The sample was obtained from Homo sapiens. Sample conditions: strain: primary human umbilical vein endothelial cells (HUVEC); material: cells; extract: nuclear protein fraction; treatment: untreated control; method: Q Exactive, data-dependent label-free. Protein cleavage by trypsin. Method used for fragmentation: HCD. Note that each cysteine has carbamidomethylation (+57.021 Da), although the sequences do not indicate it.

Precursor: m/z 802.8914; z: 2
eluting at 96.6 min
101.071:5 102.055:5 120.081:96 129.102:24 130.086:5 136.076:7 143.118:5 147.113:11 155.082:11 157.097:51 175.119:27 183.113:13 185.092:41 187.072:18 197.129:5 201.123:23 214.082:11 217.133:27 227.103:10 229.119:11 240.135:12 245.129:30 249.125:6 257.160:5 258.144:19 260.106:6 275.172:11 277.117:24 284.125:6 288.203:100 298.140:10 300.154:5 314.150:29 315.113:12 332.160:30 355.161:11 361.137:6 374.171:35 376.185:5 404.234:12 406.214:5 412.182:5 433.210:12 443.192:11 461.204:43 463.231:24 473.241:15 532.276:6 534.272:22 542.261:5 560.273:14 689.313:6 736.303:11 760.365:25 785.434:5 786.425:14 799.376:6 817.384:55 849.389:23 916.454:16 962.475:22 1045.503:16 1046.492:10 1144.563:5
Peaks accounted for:
  120.08 F immonium
  817.38 y(8)
  157.10 a(2)
  461.20 b(4)
  185.09 b(2)
  374.17 internal PFE
  332.16 b(3)
  245.13 internal PF
  314.15 b(3)-H2O
  217.13 internal PF-CO
  760.37 y(7)
  129.10 y(1)-H2O
  463.23 y(4)
  277.12 internal FE
  201.12 internal EV-CO
  534.27 y(5)
  258.14 y(2)-NH3
  916.45 y(9)
  1045.50 y(10)
  473.24 internal PFEV
  560.27 b(5)
  433.21 a(4)
  155.08 internal GP
  275.17 y(2)
  355.16 internal GPEA
  229.12 internal EV
  147.11 y(1)
  443.19 b(4)-H2O
  298.14 internal PEA
  227.10 internal PE
  284.13 internal GPE
  532.28 a(5)
  689.31 b(6)
  260.11 internal MQ
  249.13 internal FE-CO
  799.38 y(8)-H2O
  406.21 y(3)
  542.26 b(5)-H2O
  130.09 y(1)-NH3
  257.16 y(2)-H2O
  102.06 E immonium
  376.19 internal FEV
  101.07 Q immonium
  1144.56 y(11)
Best hit: SPFEVQ(deam)VGPEAGMQK (high, 90%)
Elemental formula: C70H109N17O24S
Mass error: +8.1 ppm
Explained intensity: 72%
Bonds covered: 12 of 14
Source protein: Filamin-B (FLNB, O75369)
Observed mass: 1603.768 Da
Order not shown by the fragments: S1-P2, P9-E10